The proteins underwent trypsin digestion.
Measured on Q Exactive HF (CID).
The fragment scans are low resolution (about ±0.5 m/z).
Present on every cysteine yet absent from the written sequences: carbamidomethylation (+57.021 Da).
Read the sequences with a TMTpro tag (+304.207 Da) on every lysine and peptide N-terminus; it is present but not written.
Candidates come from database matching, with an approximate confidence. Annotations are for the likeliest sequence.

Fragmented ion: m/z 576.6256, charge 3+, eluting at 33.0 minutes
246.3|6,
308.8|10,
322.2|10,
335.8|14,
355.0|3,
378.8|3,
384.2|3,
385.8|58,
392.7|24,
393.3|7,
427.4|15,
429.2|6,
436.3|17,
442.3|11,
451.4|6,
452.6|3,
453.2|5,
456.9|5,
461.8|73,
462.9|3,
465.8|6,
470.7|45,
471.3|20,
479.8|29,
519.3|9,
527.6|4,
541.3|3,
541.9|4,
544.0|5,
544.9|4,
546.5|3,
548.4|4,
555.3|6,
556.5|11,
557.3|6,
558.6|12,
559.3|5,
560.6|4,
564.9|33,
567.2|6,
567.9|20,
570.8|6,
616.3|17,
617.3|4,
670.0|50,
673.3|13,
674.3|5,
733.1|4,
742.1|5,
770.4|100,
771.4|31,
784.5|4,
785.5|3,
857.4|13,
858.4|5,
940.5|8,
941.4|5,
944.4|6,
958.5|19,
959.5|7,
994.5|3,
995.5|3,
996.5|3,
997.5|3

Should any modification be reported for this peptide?
Nope.

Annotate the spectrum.
246.3 = y2 | 519.3 = y5 | 616.3 = y6 | 308.8 = y6²⁺ | 673.3 = y7 | 770.4 = y8 | 385.8 = y8²⁺ | 857.4 = y9 | 429.2 = y9²⁺ | 944.4 = y10 | 442.3 = b1 | 555.3 = b2 | 335.8 = b3²⁺ | 784.5 = b4 | 392.7 = b4²⁺ | 436.3 = b5²⁺ | 958.5 = b6 | 479.8 = b6²⁺ | 427.4 = b5-H2O²⁺ | 940.5 = b6-H2O | 617.3 = y6 13C | 674.3 = y7 13C | 771.4 = y8 13C | 858.4 = y9 13C | 959.5 = b6 13C

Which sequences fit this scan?
- HLDNSSPGPGSEAR [0.99]